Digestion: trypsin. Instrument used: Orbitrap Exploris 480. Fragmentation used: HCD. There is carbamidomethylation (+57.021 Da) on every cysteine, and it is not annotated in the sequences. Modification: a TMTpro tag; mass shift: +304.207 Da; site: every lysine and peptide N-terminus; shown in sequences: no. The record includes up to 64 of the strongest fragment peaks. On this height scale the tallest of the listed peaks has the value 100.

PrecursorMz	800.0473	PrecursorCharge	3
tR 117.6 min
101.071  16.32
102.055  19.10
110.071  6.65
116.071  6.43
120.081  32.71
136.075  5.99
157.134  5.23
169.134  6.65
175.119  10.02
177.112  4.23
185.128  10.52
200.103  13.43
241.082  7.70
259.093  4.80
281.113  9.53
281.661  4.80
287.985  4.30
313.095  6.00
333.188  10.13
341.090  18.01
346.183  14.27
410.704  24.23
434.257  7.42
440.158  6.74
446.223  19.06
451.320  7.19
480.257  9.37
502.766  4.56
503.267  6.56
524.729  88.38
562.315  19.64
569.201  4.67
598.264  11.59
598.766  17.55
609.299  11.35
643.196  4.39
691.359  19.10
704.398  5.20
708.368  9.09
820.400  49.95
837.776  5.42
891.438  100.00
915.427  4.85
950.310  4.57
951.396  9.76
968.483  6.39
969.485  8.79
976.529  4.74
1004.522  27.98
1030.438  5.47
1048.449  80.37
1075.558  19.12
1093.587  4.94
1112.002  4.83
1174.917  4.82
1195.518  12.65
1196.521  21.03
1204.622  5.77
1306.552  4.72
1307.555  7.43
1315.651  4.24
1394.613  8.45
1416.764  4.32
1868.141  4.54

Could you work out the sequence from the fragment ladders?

A precursor at m/z 800.0473 with charge 3+ means a neutral mass of 2397.120 Da.

Take water plus a proton (19.018) as the start and read the y series from the C-terminus:
y1 175.119: +156.101 = R
y3 333.188: +158.069 = maybe A + S, or G + T; order not shown
y4 480.257: +147.069 = F
y5 609.299: +129.042 = E
y6 708.368: +99.069 = V
y7 951.396: +243.028 = Y(+79.97)
y8 1048.449: +97.053 = P
y9 1195.518: +147.069 = F
y11 1394.613: +199.095 = maybe A + Q; order not shown
The whole peptide (MH+) lies 1003.51 above the last y ion, matching residues not identified by this step

b ions in order from the N-terminus, measured from a proton (1.007):
b1 434.257: +433.250 = E with the terminal +304.21
b2 562.315: +128.058 = Q
b3 691.359: +129.044 = E
b4 820.400: +129.041 = E
b5 891.438: +71.038 = A
b6 1004.522: +113.084 = L/I
b7 1075.558: +71.036 = A

b 1075.558 plus y 1195.518 differs from the neutral mass plus two protons by 128.06 = Q

Combined: EQEEALAQFPY[Phospho]VEF{158.069}R. These steps give only the mass of each gap. L is written for L/I.

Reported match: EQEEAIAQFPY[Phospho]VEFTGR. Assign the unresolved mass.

158.069: TG, 158.069 by calculation
Its calculated mass is 2397.121 Da, and the precursor gives 2397.120.

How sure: 0.99
Marked peaks:
101.07: immonium Q
102.06: immonium E
120.08: immonium F
136.08: immonium Y
157.13: internal AI-CO
175.12: y1
185.13: internal AI
200.10: internal AQ
241.08: internal EE-H2O
259.09: internal EE
313.10: internal PY[Phospho]-CO
333.19: y3
341.09: internal PY[Phospho]
434.26: b1
440.16: internal PY[Phospho]V
480.26: y4
524.73: y8 2+
562.32: b2
569.20: internal PY[Phospho]VE
598.26: y9 2+
609.30: y5
691.36: b3
708.37: y6
820.40: b4
891.44: b5
951.40: y7
976.53: a6
1004.52: b6
1030.44: y8-H2O
1048.45: y8
1075.56: b7
1195.52: y9
1306.55: y10-NH3
1307.56: y10-NH3 iso1
1394.61: y11